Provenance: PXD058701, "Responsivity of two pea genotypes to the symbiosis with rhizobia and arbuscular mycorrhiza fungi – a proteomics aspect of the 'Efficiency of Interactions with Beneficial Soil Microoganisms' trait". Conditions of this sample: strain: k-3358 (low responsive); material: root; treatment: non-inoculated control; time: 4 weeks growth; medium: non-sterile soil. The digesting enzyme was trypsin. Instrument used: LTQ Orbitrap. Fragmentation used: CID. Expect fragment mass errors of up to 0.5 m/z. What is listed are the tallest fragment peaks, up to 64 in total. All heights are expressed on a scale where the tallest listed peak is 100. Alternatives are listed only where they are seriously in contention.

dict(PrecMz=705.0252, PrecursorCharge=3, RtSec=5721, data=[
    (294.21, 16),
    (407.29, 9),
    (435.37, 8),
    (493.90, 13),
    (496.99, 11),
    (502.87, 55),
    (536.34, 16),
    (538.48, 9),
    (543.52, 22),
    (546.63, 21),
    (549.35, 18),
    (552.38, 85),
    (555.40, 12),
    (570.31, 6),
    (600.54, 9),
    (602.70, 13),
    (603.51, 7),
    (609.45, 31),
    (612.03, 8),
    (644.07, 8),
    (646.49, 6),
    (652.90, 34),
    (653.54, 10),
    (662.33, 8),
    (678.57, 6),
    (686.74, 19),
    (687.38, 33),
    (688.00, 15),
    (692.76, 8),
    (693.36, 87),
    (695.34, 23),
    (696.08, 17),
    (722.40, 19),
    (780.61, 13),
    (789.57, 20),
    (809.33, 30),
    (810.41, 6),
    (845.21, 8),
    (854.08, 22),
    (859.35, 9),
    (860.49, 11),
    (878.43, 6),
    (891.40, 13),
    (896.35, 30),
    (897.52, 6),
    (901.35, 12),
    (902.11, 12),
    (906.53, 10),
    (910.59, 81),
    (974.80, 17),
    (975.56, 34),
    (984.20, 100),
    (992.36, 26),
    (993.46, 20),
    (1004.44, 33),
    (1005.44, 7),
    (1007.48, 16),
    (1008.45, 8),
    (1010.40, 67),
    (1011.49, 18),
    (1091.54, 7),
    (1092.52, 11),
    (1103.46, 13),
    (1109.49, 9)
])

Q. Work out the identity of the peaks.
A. y2 at 294.21 | y3 at 407.29 | b9-H2O++ at 493.90 | b9++ at 502.87 | y4 at 536.34 | b10++ at 552.38 | y9++ at 555.40 | b11++ at 609.45 | y10++ at 612.03 | b12++ at 652.90 | b13-H2O++ at 687.38 | y5 at 722.40 | b14++ at 789.57 | y6 at 809.33 | y6 13C at 810.41 | b15++ at 854.08 | y7-H2O at 878.43 | b8 at 891.40 | y7 at 896.35 | y7 13C at 897.52 | b16-H2O++ at 901.35 | b16++ at 910.59 | b17++ at 984.20 | b9 at 1004.44 | b9 13C at 1005.44 | y8 at 1010.40 | y8 13C at 1011.49 | y9-H2O at 1091.54 | b10 at 1103.46 | y9 at 1109.49

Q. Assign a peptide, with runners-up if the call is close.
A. GFTEKQEALVNSSWELFK - 0.99

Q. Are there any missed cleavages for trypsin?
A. Yes; the enzyme missed 1, after K5.

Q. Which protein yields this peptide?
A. Leghemoglobin Lb120-1 (O80405, Pisum sativum), residues 2 to 19; it is shared, with other genes numbering 3.

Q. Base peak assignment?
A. It is b17++ at m/z 984.20: the first 17 residues (GFTEKQEALVNSSWELF), charge 2+.